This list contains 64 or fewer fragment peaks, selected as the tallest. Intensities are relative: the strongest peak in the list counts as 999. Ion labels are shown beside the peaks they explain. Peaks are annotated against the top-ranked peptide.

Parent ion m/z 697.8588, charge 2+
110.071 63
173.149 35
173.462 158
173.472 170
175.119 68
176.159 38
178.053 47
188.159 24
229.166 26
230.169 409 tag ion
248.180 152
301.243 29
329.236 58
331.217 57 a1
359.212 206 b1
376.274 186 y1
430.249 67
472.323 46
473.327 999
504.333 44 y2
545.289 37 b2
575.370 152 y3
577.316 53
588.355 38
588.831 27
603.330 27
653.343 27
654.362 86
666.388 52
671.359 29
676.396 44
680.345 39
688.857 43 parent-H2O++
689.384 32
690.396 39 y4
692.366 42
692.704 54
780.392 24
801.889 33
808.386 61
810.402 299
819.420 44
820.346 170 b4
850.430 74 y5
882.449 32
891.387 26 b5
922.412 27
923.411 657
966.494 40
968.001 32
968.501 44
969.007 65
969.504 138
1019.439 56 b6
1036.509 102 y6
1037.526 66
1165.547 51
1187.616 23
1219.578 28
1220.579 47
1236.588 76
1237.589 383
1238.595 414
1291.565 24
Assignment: (+229.16)-EWC(+57.02)DAQK(+229.16)
Match probability: 99%
Mods: a TMT 6/10/11-plex tag on the N-terminus, carbamidomethylation on C3 and a TMT 6/10/11-plex tag on K7 | Monoisotopic mass: 1393.7066 Da | Share of listed intensity explained: 24% | Cleavages seen: 6 of 6 | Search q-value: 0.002 | From protein: Glucanase (CTHT_0031000, G0S477) | Taxon: Chaetomium thermophilum | Neutral mass: 1393.703 Da | Termini: one end was not made by the enzyme | Stretches of unproven order: none

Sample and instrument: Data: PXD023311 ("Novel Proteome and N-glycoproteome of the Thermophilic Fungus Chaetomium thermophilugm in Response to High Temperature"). Organism(s): Thermochaetoides thermophila. The sample: strain: CGMCC 3.17990; material: mycelium; medium: CCM medium; time: 3 days growth; temperature: 30, 50 and 55 °C mixed in one TMT set; fraction: 10. The digesting enzyme was trypsin. Fragmentation was carried out by HCD, with Q Exactive Plus as the instrument.